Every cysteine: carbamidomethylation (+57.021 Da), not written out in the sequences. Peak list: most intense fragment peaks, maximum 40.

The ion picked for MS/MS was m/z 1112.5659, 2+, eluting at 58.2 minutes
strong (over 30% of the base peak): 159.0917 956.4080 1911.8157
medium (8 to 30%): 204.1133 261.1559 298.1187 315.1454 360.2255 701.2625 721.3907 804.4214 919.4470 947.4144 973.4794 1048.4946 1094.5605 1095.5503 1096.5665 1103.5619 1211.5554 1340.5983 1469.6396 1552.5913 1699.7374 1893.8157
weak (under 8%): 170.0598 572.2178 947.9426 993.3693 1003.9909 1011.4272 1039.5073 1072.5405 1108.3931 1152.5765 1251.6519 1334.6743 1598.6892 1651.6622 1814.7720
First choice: TGISHGHTVYVVHDGFEGLAK
How sure: fairly high, 90%
Error: +4.5 ppm | Share of listed intensity explained: 11% | Backbone bonds with an ion: 6 of 20 | Protein match: ATP-dependent 6-phosphofructokinase, liver type (PFKL, P17858) | Precursor neutral mass: 2223.117 Da | Order not shown by the fragments: T1-V9, Y10-V11, H13-D14, G15-L19
Peaks accounted for:
721.3907 y7
973.4794 y9
1003.9909 b19²⁺
1039.5073 b20²⁺
1072.5405 y10
1103.5619 precursor-H2O²⁺
1152.5765 b11
1251.6519 b12
1334.6743 y12

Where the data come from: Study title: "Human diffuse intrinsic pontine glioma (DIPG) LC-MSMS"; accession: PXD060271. The sample was obtained from Homo sapiens. Sample conditions: material: cells; extract: anti-Flag immunoprecipitation. Protein cleavage by trypsin. Which instrument and fragmentation? Q Exactive HF and HCD.